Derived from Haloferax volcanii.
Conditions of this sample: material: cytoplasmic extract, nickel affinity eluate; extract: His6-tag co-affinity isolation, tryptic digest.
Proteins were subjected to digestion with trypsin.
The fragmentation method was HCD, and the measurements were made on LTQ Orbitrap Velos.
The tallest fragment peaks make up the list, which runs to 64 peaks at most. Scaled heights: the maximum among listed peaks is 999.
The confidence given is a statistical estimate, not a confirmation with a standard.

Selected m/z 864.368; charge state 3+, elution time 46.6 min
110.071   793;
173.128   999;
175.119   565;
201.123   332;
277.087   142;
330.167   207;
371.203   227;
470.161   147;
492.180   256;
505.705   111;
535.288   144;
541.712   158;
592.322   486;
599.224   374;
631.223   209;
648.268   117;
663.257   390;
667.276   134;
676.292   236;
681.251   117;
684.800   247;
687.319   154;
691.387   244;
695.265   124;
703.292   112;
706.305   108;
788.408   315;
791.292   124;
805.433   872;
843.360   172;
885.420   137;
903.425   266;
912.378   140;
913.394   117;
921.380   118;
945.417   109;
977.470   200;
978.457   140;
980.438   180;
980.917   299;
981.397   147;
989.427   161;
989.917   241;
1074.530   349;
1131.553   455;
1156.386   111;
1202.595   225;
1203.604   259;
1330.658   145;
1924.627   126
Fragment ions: 175.12 (y1); 592.32 (y5); 691.39 (y6); 805.43 (y7); 977.47 (y9); 1074.53 (y10); 1131.55 (y11); 1202.60 (y12); 1330.66 (y13); 989.43 (y18++); 201.12 (b2); 330.17 (b3); 631.22 (b10++); 695.27 (b11++); 371.20 (y3-NH3); 788.41 (y7-NH3); 903.43 (y8-NH3); 912.38 (y17-NH3++); 980.92 (y18-NH3++); 687.32 (b6-CH4SO); 173.13 (a2); 277.09 (internal EM[Oxidation]); 110.07 (imm H); 1203.60 (y12 isotope)
Leading candidate: TVEM[Oxidation]HHEEVDQAGPGDNVGFNVR plus a calcium ion in place of two protons (+37.947 Da), site not determined 85% or TVEMH[Oxidation]HEEVDQAGPGDNVGFNVR plus a calcium ion in place of two protons (+37.947 Da), site not determined 5%
Precursor neutral mass: 2590.082 Da